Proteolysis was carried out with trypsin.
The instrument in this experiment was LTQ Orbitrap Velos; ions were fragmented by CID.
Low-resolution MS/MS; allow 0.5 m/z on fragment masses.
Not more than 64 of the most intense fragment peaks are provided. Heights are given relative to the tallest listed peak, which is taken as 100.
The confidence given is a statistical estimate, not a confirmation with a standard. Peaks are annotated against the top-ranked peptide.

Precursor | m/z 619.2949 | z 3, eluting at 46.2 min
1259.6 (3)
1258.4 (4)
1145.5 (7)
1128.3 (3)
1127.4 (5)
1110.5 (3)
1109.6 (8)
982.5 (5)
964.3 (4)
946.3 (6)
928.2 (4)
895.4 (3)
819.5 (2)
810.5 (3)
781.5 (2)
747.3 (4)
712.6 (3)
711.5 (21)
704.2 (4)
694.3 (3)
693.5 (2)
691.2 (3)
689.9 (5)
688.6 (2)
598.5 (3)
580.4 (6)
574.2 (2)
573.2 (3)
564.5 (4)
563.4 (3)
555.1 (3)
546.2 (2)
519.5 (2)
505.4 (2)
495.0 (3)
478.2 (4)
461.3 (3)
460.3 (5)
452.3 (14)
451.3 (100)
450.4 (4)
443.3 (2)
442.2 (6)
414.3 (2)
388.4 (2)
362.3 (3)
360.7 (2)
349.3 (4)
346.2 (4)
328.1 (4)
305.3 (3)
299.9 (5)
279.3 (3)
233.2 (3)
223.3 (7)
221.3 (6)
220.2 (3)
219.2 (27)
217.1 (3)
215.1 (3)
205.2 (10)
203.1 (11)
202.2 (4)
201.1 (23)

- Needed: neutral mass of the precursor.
  M = (m/z − 1.00728) × 3 = 1854.863 Da.

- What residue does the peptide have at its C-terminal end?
  K, that is, lysine.

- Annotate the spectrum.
  451.3: y1 +K[iTRAQ8plex]; 598.5: y2 +F; 711.5: y3 +L; 689.9: y8^2; 217.1: b2 +[Acetyl]-SS; 478.2: b4 +M[Oxidation]N; 704.2: b6 +PE; 982.5: b8 +YD; 1145.5: b9 +Y; 573.2: b9^2; 1258.4: b10 +L; 580.4: y2-H2O; 346.2: b3-H2O; 460.3: b4-H2O; 1127.4: b9-H2O; 452.3: y1 isotope; 712.6: y3 isotope; 1128.3: b9-H2O isotope; 1259.6: b10 isotope

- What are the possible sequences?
  1. [Acetyl]-SSM[Oxidation]NPEYDYLFK[iTRAQ8plex] (0.99)